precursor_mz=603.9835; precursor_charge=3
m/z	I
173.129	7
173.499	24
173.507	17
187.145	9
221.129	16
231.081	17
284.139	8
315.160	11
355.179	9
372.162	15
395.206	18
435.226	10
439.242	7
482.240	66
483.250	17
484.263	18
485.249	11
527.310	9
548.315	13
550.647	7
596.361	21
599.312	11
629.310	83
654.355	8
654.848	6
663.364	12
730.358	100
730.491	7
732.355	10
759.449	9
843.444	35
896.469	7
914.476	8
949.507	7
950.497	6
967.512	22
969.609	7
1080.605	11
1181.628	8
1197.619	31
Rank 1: C[+58.0055]PLLKPWALTFSYGR
Assignment confidence: confident, 99%
Could also be: nothing close
Theoretical neutral mass: 1808.9284 Da
Mass error: +0.2 ppm
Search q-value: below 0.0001
Order not fixed by the main ion series: C1-L3, P6-W7, Y13-R15
Ions assigned: y3 395.206 | y4 482.240 | y5 629.310 | y5²⁺ 315.160 | y6 730.358 | y7 843.444 | y8 914.476 | y10 1197.619 | y10²⁺ 599.312 | y11²⁺ 663.364 | b3 372.162 | b4 485.249 | b7 896.469 | b8 967.512 | b8²⁺ 484.263 | b9 1080.605 | b10 1181.628 | y11-H2O²⁺ 654.355 | y11-NH3²⁺ 654.848 | b8-H2O 949.507 | b8-NH3 950.497 | a2 231.081 | internal PWA 355.179

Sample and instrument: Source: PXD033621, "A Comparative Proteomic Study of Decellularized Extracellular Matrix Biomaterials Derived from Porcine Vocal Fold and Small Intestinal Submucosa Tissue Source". The material is from Sus scrofa. Recorded for this sample: material: vocal fold; treatment: native (not decellularized). Digest: trypsin. The instrument was Orbitrap Fusion.